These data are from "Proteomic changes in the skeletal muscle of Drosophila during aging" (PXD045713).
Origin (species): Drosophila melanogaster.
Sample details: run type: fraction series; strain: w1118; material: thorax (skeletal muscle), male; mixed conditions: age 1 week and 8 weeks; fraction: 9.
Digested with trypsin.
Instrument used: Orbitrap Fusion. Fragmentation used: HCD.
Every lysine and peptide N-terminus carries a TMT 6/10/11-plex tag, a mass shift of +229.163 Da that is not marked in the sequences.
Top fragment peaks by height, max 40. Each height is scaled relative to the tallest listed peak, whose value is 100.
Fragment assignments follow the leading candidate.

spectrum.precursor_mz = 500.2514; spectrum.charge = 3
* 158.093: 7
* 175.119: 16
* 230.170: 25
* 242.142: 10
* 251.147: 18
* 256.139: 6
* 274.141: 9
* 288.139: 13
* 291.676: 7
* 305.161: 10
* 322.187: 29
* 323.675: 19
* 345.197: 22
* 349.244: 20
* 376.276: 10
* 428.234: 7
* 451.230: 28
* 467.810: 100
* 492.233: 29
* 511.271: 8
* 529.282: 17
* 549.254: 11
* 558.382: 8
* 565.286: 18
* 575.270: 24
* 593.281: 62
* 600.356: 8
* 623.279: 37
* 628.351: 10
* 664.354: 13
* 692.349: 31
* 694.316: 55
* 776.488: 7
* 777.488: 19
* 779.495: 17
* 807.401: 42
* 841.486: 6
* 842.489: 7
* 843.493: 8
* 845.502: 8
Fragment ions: 175.12 is y1+ +R | 322.19 is y2+ +F | 451.23 is y3+ +E | 623.28 is y5+ +GD | 694.32 is y6+ +A | 807.40 is y7+ +I | 345.20 is b1+ +D | 492.23 is b2+ +M(+15.99) | 593.28 is b3+ +T | 692.35 is b4+ +V | 158.09 is y1-NH3+ | 305.16 is y2-NH3+ | 428.23 is b2-CH4SO+ | 529.28 is b3-CH4SO+ | 575.27 is b3-H2O+ | 628.35 is b4-CH4SO+ | 565.29 is a3+ | 664.35 is a4+ | 230.17 is intact tag
Top hit: DM(+15.99)TVIAGDEFR
Probability correct: 99%
Other possibilities: none
Modified residues: oxidation on M2
Calculated mass: 1497.7336 Da
Mass error: -0.8 ppm
Matched intensity: 60%
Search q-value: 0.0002
Species: Drosophila melanogaster
Observed mass: 1497.732 Da